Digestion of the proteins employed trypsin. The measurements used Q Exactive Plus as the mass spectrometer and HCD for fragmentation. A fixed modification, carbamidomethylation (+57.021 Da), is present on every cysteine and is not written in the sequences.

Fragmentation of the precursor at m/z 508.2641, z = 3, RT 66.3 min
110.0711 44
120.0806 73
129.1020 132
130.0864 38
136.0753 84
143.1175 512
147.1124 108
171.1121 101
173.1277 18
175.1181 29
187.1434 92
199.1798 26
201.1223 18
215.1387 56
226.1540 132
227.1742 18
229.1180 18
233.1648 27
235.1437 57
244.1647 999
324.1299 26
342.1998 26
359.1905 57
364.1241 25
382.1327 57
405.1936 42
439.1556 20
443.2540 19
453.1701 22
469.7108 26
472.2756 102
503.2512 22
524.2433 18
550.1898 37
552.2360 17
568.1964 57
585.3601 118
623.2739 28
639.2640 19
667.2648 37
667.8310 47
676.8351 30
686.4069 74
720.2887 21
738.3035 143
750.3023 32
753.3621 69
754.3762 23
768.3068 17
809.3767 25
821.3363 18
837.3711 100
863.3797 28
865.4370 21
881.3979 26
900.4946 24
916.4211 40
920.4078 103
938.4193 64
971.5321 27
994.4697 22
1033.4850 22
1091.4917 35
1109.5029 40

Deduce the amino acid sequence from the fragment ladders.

The precursor ion at m/z 508.2641 carries charge 3+, so its neutral mass is 1521.770 Da.

Reading from the C-terminal end, the y series starts at water plus a proton (19.018):
y1 147.1124: +128.0946 = K
y2 244.1647: +97.0523 = P
y3 359.1905: +115.0258 = D
y4 472.2756: +113.0851 = L/I
y5 585.3601: +113.0845 = L/I
y6 686.4069: +101.0468 = T
y8 900.4946: +214.0877 = a gap that may be D + V (this step gives no order)
y9 971.5321: +71.0375 = A
MH+ exceeds the last y ion by 551.25, corresponding to an unresolved gap

b series, N-terminal end first, starting from the mass of a proton (1.007):
b2 171.1121: +170.1048 = a gap that may be A + V, or G + L/I (this step gives no order)
b? 552.2360: +381.1239 = an unresolved gap
b? 623.2739: +71.0379 = A
b? 738.3035: +115.0296 = D
b? 837.3711: +99.0676 = V
b? 938.4193: +101.0482 = T

These singly charged ions give only part of the sequence: <gap 170.1048><gap 381.1239>ADVTLLDPK. Read L as L or I.

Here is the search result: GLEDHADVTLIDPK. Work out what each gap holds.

170.1048: GL, 170.106 by calculation
381.1239: EDH, 381.128 by calculation
Total: 1521.767 Da calculated, 1521.770 Da from the precursor.

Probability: 99%
What each peak is: y(1) 147.11; y(2) 244.16; y(3) 359.19; y(4) 472.28; y(5) 585.36; y(6) 686.41; y(8) 900.49; y(9) 971.53; y(12) 2+ 676.84; b(2) 171.11; b(5) 552.24; b(6) 623.27; b(7) 738.30; b(8) 837.37; b(9) 938.42; b(9) 2+ 469.71; y(1)-H2O 129.10; y(1)-NH3 130.09; y(2)-H2O 226.15; y(12)-H2O 2+ 667.83; b(7)-H2O 720.29; b(9)-H2O 920.41; b(10)-H2O 1033.49; a(2) 143.12; a(5) 524.24; a(8) 809.38; int. VT-CO 173.13; int. TL-CO 187.14; int. LI-CO 199.18; int. VT 201.12; int. TL 215.14; int. LI 227.17; int. ID 229.12; int. DHA 324.13; int. LID 342.20; int. EDH-H2O 364.12; int. EDH 382.13; int. DHAD 439.16; int. EDHA 453.17; immonium H 110.07